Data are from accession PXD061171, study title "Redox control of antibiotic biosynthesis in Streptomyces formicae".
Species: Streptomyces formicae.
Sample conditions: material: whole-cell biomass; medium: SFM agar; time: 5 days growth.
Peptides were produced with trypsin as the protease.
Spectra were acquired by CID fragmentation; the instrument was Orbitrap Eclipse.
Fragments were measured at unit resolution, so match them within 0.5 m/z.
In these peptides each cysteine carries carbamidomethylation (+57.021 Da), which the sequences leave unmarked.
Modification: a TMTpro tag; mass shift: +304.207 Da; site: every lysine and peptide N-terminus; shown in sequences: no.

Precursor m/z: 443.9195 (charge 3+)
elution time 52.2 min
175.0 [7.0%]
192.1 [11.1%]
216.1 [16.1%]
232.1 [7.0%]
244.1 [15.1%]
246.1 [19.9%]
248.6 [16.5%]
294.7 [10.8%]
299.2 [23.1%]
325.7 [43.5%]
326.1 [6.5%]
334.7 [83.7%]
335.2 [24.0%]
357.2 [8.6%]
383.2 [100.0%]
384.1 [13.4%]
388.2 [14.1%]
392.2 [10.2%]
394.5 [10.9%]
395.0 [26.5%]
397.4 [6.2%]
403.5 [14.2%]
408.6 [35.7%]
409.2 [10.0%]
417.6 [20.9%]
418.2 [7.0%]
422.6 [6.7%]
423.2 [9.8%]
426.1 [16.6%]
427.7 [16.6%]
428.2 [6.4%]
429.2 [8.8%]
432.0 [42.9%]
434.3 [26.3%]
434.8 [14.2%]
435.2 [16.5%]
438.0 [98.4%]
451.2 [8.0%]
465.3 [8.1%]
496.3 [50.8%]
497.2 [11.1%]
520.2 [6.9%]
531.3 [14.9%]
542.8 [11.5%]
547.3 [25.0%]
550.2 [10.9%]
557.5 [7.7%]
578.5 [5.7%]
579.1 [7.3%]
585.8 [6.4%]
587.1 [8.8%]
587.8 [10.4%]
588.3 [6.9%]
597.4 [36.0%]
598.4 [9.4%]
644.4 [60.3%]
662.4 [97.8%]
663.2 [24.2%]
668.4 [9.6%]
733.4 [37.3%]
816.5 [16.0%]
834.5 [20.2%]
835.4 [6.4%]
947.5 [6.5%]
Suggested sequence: ELDATLHAR
Confidence: confident
Precursor mass error: -0.5 ppm
Intensity explained: 66%
Backbone bonds with an ion: 8 of 8
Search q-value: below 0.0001
Protein match: Integral membrane protein (KY5_3272, A0A291Q916)
Position in protein: 11-19
Taxon: Streptomyces formicae
Measured neutral mass: 1328.737 Da
Order not fixed by the main ion series: none
Peak labels: 175.0 y1+ | 192.1 y3++ | 246.1 y2+ | 248.6 y4++ | 299.2 y5++ | 325.7 y6-H2O++ | 334.7 y6++ | 383.2 y3+ | 384.1 y3+ isotope | 392.2 y7++ | 417.6 b5++ | 434.3 b1+ | 438.0 prec-H2O+++ | 465.3 b6-H2O++ | 496.3 y4+ | 497.2 y4+ isotope | 542.8 b7++ | 547.3 b2+ | 578.5 b8++ | 597.4 y5+ | 598.4 y5+ isotope | 644.4 b3-H2O+ | 662.4 b3+ | 663.2 b3+ isotope | 668.4 y6+ | 733.4 b4+ | 834.5 b5+ | 835.4 b5+ isotope | 947.5 b6+